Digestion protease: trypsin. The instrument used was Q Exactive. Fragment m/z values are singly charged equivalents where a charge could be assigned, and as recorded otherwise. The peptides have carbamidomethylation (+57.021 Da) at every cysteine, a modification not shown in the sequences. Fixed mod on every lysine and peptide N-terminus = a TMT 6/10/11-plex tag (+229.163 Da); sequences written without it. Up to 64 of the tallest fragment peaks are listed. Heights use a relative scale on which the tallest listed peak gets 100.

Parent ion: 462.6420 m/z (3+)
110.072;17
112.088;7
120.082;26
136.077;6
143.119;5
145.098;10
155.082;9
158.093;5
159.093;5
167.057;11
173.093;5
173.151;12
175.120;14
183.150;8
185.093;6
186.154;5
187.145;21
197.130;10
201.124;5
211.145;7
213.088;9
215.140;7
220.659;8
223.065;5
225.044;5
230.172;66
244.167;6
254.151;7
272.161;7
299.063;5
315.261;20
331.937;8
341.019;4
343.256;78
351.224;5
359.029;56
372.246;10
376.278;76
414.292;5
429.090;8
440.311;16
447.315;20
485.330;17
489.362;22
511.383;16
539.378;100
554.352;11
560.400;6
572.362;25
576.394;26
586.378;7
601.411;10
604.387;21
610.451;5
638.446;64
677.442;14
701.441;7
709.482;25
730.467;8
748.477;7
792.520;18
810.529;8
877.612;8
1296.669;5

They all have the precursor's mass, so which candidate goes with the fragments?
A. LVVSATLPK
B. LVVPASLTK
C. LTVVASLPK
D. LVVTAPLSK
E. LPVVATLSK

Selected: E, LPVVATLSK. Compare the matched b and y ions: 2 for A, 6 for B, 2 for C, 4 for D and 10 for E.

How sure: fairly high, 95%
Assigned peaks: b3 (539.378); b1 (343.256); y1 (376.278); whole tag (230.172); b4 (638.446); y3 (576.394); b5 (709.482); TL-28 internal (187.145); a1 (315.261); b6-18 (792.520); a3 (511.383); b2 (440.311); y4 (677.442); AT-28 internal (145.098); PV internal (197.130); AT-18 internal (155.082); b6 (810.529); y5-18 (730.467); VAT internal (272.161); y5 (748.477); TL internal (215.140); VAT-18 internal (254.151); a4 (610.451); AT internal (173.093); LS internal (201.124)